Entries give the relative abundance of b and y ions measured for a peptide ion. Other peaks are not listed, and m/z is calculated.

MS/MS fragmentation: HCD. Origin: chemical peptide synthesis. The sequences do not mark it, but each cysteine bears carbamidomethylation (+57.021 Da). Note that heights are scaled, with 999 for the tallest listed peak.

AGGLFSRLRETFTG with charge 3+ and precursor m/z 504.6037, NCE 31
129.07(110) (b2) | 177.09(30) (y2) | 186.09(90) (b3)
299.17(30) (b4) | 490.27(20) (y8²⁺) | 533.79(270) (y9²⁺)
594.83(30) (b11²⁺) | 607.32(999) (y10²⁺) | 663.86(120) (y11²⁺)
668.36(70) (b12²⁺) | 692.37(480) (y12²⁺) | 710.35(20) (y6)
718.89(20) (b13²⁺) | 720.88(659) (y13²⁺) | 823.43(20) (y7)

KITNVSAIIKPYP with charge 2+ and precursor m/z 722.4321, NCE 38
116.07(999) (y1) | 242.19(947) (b2) | 279.13(999) (y2)
343.23(421) (b3) | 376.19(736) (y3) | 457.28(158) (b4)
504.28(631) (y4) | 556.35(473) (b5) | 583.37(105) (b11²⁺)
617.37(105) (y5) | 643.38(210) (b6) | 714.41(736) (b7)
827.50(999) (b8) | 888.52(105) (y8) | 940.58(368) (b9)

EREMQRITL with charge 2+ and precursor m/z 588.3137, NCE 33
132.10(90) (y1) | 233.15(270) (y2) | 286.15(110) (b2)
337.65(10) (b5²⁺) | 381.22(10) (y6²⁺) | 415.19(60) (b3)
415.70(410) (b6²⁺) | 472.24(70) (b7²⁺) | 502.33(80) (y4)
522.77(450) (b8²⁺) | 523.79(999) (y8²⁺) | 546.23(80) (b4)
630.39(120) (y5) | 674.29(80) (b5) | 761.43(210) (y6)
890.48(350) (y7)

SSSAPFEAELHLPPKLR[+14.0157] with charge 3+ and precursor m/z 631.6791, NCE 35
175.07(130) (b2) | 189.13(230) (y1) | 262.10(40) (b3)
312.71(130) (y5²⁺) | 333.14(30) (b4) | 437.78(20) (y7²⁺)
527.37(70) (y4) | 594.37(70) (y10²⁺) | 624.42(999) (y5)
658.89(90) (y11²⁺) | 732.42(120) (y12²⁺) | 737.50(270) (y6)
780.95(370) (y13²⁺) | 796.41(60) (b15²⁺) | 816.47(30) (y14²⁺)
874.56(310) (y7) | 987.65(100) (y8) | 1116.69(30) (y9)
1187.73(40) (y10) | 1316.77(20) (y11)

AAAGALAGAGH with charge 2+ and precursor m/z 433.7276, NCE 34
143.08(999) (b2) | 156.08(789) (y1) | 213.10(749) (y2)
214.12(120) (b3) | 263.14(50) (y6²⁺) | 271.14(330) (b4)
284.14(210) (y3) | 341.16(629) (y4) | 342.18(110) (b5)
412.19(629) (y5) | 455.26(20) (b6) | 525.28(230) (y6)
596.32(70) (y7) | 653.34(170) (y8) | 724.37(110) (y9)

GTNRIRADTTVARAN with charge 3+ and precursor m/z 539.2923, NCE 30
133.06(183) (y1) | 159.08(28) (b2) | 204.10(28) (y2)
349.71(70) (b6²⁺) | 429.22(42) (b4) | 431.24(70) (y4)
442.74(999) (b8²⁺) | 493.26(42) (b9²⁺) | 530.30(98) (y5)
537.79(28) (y10²⁺) | 593.32(42) (b11²⁺) | 594.33(70) (y11²⁺)
628.84(56) (b12²⁺) | 631.35(56) (y6) | 732.40(310) (y7)